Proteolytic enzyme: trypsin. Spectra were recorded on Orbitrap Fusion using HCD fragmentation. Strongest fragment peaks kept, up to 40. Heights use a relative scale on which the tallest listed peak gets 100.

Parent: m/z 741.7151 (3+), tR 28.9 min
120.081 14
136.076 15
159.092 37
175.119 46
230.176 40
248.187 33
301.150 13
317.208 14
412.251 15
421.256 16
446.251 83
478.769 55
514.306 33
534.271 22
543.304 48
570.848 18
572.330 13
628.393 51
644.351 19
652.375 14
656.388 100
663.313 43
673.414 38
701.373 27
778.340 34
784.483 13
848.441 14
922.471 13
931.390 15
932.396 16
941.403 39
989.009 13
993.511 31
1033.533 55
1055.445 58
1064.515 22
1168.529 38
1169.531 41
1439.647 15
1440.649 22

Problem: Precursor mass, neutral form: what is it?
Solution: The expression (m/z − 1.00728) × 3 evaluates to 2222.123 Da.

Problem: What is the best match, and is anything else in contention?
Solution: SEPIK[TMT6plex]GDVLNYDEVMER (0.99)

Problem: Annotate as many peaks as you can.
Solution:
136.08 → Imm-Y
175.12 → y1
412.25 → b6-H2O^2
421.26 → b6^2
478.77 → b7^2
534.27 → y4
663.31 → y5
778.34 → y6
784.48 → b5
941.40 → y7
1055.45 → y8
1168.53 → y9
1169.53 → y9+i
1439.65 → y12
1440.65 → y12+i